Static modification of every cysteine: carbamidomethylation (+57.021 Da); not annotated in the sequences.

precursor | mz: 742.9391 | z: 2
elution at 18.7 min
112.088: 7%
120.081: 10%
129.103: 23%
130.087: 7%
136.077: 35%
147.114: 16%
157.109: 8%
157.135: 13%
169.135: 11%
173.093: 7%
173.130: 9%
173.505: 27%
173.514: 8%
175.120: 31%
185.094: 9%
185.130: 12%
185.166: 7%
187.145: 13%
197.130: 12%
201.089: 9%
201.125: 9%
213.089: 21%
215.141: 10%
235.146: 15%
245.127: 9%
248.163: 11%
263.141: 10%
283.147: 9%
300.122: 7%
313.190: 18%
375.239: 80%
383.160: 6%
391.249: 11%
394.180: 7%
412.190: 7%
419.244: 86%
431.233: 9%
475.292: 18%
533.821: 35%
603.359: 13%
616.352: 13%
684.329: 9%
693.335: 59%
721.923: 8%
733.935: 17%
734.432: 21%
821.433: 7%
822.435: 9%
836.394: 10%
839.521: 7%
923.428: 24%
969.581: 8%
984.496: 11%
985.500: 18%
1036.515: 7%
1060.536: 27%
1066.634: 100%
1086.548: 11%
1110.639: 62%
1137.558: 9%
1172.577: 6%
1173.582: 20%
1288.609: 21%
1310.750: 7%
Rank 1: YVRPPIIVGDLSR
Confidence: high, 99%
Modified residues: none | Elemental formula: C68H113N19O18 | Calculated mass: 1483.8511 Da | Explained intensity: 49% | Backbone bonds with an ion: 6 of 12 | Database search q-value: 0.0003 | From protein: 5-methyltetrahydropteroyltriglutamate--homocysteine methyltransferase (MET6, P05694) | Location: 529-541 | Neutral mass: 1483.864 Da
Fragment ions: 175.120 -> y1+; 375.239 -> y3+; 969.581 -> y9+; 1066.634 -> y10+; 533.821 -> y10++; 263.141 -> b2+; 419.244 -> b3+; 839.521 -> b7+; 1110.639 -> b10+; 1310.750 -> b12+; 157.109 -> y1-H2O+; 603.359 -> b11-H2O++; 235.146 -> a2+; 391.249 -> a3+; 733.935 -> p-H2O++; 734.432 -> p-NH3++; 173.130 -> LS-CO internal; 201.125 -> LS internal; 112.088 -> imm R-NH3; 136.077 -> imm Y

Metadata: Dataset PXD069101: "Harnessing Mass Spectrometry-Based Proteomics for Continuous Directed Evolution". Organism(s): Saccharomyces cerevisiae. Conditions of this sample: method: nano C18 LC, Orbitrap Fusion DDA, label-free. The protein sample was treated with trypsin for digestion. Peptides were fragmented with HCD.